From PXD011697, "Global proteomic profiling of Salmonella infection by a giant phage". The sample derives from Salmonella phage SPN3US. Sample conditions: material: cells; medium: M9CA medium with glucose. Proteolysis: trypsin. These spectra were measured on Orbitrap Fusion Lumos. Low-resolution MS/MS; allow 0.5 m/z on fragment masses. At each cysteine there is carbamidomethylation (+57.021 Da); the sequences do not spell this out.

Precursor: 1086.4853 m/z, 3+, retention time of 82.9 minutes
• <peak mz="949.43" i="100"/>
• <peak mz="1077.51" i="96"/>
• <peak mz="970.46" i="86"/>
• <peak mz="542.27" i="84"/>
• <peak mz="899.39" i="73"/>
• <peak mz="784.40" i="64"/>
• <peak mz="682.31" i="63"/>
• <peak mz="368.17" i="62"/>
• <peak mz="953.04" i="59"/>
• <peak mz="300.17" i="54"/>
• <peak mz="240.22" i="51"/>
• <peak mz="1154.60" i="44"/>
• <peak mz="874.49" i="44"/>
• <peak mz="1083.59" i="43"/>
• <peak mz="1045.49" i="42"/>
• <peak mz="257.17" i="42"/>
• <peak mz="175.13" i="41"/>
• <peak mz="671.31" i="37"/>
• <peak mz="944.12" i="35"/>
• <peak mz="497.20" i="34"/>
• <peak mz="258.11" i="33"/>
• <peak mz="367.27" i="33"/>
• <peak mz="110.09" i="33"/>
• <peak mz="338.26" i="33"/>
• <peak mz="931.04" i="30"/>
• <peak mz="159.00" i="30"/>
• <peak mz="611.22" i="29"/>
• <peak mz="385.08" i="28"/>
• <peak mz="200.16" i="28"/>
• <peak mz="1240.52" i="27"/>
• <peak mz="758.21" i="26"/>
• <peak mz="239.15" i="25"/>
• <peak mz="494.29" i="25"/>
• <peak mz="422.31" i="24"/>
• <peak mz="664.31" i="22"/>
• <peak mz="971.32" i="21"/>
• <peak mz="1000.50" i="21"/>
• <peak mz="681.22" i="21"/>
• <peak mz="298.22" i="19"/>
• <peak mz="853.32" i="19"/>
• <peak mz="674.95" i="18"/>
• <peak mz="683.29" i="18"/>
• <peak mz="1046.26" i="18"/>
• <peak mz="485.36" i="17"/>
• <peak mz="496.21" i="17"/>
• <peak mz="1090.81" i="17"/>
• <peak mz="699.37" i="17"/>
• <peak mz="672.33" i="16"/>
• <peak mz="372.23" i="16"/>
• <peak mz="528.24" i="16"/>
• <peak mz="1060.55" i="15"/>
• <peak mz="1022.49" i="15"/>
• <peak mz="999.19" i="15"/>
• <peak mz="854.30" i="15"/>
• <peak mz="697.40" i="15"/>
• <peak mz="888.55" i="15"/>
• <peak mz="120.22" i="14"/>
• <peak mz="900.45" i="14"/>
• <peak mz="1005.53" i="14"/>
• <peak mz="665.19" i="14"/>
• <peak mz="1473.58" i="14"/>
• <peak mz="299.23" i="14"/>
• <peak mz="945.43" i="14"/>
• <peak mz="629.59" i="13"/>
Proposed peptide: FDFPERDDANWLCHTLYQPQTESMTR [90%]
Molecular formula: C142H205N39O46S2 | Calculated mass: 3256.4342 Da | Precursor error: -0.0 ppm | Explained intensity: 29% | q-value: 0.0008
Peak assignments: {"949.43": "y8", "1077.51": "y9", "784.40": "y19+++", "953.04": "b15++", "175.13": "y1", "110.09": "Imm-H", "159.00": "Imm-W", "1240.52": "y10", "494.29": "y4", "1000.50": "b16-H2O++", "1090.81": "b17++", "1060.55": "y9-NH3", "1022.49": "b8", "999.19": "y24+++", "697.40": "b11++", "120.22": "Imm-F", "1005.53": "b8-NH3"}